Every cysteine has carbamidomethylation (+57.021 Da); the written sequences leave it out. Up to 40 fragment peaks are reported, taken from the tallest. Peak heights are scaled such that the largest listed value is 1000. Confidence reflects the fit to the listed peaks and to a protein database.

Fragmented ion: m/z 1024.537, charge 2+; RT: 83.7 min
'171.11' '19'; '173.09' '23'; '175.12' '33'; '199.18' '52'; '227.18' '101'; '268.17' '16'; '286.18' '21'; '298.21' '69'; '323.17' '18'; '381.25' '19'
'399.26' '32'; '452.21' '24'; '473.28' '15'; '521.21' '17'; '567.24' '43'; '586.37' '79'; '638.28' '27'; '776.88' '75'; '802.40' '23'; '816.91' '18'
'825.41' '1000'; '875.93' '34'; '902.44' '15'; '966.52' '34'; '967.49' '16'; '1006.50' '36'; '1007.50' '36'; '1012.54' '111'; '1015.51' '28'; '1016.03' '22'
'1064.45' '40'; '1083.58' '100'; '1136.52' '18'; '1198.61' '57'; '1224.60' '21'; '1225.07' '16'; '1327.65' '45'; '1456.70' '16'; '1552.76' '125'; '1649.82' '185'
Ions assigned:
ion	m/z
y(1)	175.12
y(4)	473.28
y(5)	586.37
y(9)	1012.54
y(10)	1083.58
y(11)	1198.61
y(12)	1327.65
y(14)	1552.76
y(14)^2	776.88
y(15)	1649.82
y(15)^2	825.41
y(16)^2	875.93
b(2)	227.18
b(3)	298.21
b(4)	399.26
y(17)-H2O^2	902.44
b(4)-H2O	381.25
a(2)	199.18
parent-NH3^2	1016.03
AT internal	173.09
LAT-H2O internal	268.17
LAT internal	286.18
PPQ internal	323.17
PPQE internal	452.21
PPQED internal	567.24
PPQEDA internal	638.28
Peptide: ILATPPQEDAPS(fo)VDIANIR
Probability correct: 85%
Chemical formula: C89H146N24O31
Calculated mass: 2047.0586 Da
Stretches of unproven order: P6-Q7, P11-D14, A16-I18

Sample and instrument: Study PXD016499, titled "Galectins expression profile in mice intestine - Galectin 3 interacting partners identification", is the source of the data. The biological material was derived from Mus musculus. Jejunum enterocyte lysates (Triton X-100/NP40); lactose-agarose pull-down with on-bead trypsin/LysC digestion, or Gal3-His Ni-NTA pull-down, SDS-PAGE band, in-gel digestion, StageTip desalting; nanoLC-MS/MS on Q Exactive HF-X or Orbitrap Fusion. Recorded for this sample: strain: C57BL/6; material: jejunum enterocytes. Proteins were digested with trypsin. Fragment ions were generated by HCD.